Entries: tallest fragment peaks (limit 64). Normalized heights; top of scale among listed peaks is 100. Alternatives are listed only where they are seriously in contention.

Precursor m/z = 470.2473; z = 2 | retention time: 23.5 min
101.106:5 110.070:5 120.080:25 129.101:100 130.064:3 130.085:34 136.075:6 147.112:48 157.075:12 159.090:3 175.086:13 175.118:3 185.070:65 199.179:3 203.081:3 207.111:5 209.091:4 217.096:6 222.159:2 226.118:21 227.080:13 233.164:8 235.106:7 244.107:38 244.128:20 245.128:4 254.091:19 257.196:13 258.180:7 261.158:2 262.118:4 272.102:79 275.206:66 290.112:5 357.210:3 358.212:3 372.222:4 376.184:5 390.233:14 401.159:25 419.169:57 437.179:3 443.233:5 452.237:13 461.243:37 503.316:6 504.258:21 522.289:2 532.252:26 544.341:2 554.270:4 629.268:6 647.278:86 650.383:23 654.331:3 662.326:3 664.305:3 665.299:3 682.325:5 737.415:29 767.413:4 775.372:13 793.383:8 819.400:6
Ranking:
1. W[+15.9949]SFIDKK - 90%
Modified residues: oxidation on W1 | Elemental formula: C45H66N10O12 | Calculated monoisotopic mass: 938.4862 Da | Bonds covered: 6 of 6 | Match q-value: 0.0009 | Protein: NADH-quinone oxidoreductase subunit F (nuoF, A5FKK2) | Location: 65-71 | Protein's organism: Flavobacterium johnsoniae | Measured neutral mass: 938.480 Da
Peak labels: 101.106 [imm. K]; 120.080 [imm. F]; 129.101 [y1-H2O]; 130.085 [y1-NH3]; 147.112 [y1]; 159.090 [imm. W]; 175.086 [a1]; 207.111 [int(SF-CO)]; 217.096 [int(SF-H2O)]; 233.164 [int(FI-CO)]; 235.106 [int(SF)]; 244.128 [int(DK)]; 257.196 [y2-H2O]; 258.180 [y2-NH3]; 261.158 [int(FI)]; 262.118 [a2]; 272.102 [b2-H2O]; 275.206 [y2]; 290.112 [b2]; 357.210 [int(IDK)]; 372.222 [y3-H2O]; 376.184 [int(FID)]; 390.233 [y3]; 419.169 [b3-H2O]; 437.179 [b3]; 461.243 [precursor-H2O^2]; 503.316 [y4]; 532.252 [b4-H2O]; 647.278 [b5-H2O]; 650.383 [y5]; 737.415 [y6]; 775.372 [b6-H2O]; 793.383 [b6]

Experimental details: Sample organism: Flavobacterium johnsoniae UW101. Digestion enzyme: trypsin. Data acquired on Orbitrap Fusion Lumos.